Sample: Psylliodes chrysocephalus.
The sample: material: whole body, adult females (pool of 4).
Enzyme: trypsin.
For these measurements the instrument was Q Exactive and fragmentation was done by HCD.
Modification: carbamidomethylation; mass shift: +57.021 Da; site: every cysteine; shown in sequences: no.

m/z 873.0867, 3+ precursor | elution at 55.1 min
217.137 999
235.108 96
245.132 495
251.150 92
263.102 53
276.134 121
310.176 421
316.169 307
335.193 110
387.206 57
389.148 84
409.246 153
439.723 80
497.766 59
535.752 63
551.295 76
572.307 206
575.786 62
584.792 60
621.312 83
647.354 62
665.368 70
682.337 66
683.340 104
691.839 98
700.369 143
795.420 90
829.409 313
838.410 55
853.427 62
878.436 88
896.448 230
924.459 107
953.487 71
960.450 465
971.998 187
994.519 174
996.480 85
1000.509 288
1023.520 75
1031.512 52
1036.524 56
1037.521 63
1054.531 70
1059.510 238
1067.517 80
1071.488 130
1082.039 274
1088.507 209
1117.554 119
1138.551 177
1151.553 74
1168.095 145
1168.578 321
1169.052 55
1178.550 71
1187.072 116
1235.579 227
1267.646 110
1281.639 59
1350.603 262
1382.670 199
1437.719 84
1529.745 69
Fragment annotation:
217.137: a2
235.108: int. DF-CO
245.132: b2
251.150: int. HL
263.102: int. DF
276.134: int. FQ
310.176: y2
316.169: b3
387.206: b4
389.148: int. QME
409.246: y3
535.752: y8-H2O++
572.307: y4
575.786: b12-H2O++
584.792: b12++
682.337: b7
683.340: y5-NH3
691.839: b14++
700.369: y5
795.420: b8
829.409: y6
953.487: b10
960.450: y7
1036.524: b11-H2O
1037.521: b11-H2O isotope
1054.531: b11
1071.488: y8-NH3
1088.507: y8
1151.553: y20++
1168.578: b12
1178.550: y21-NH3++
1187.072: y21++
1235.579: y9
1267.646: b13
1350.603: y10
1382.670: b14
1529.745: b15
Top hit: MLAAGTHLGTTNVDFQMEQYVYK - 0.99
Modifications: none
Formula: C116H177N29O36S2
Calculated monoisotopic mass: 2616.2352 Da
Precursor mass error: +1.2 ppm
Backbone bonds with an ion: 17 of 22
Precursor neutral mass: 2616.238 Da